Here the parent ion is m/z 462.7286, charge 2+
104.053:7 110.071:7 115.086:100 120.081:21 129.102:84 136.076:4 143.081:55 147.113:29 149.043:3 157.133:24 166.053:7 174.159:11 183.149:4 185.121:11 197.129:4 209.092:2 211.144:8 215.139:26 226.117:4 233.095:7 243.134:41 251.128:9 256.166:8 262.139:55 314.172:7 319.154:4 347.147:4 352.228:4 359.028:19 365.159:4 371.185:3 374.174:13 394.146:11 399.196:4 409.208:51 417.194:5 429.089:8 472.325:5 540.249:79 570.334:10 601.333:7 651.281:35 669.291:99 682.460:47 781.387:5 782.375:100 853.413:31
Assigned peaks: M immonium 104.053 | a2 115.086 | F immonium 120.081 | y1-H2O 129.102 | b2 143.081 | y1 147.113 | LE-CO internal 215.139 | LE internal 243.134 | b3 256.166 | y2 262.139 | ALE internal 314.172 | LEM internal 374.174 | MFD internal 394.146 | y3 409.208 | y4 540.249 | y5-H2O 651.281 | y5 669.291 | y6 782.375 | y7 853.413
Best match: AALEMFDK
Posterior probability: 0.99
Modifications: none
Formula: C41H65N9O13S
Calculated monoisotopic mass: 923.4423 Da
Mass error: +0.4 ppm
Backbone bonds with an ion: 7 of 7
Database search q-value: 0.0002

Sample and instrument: Proteins were cut into peptides with trypsin.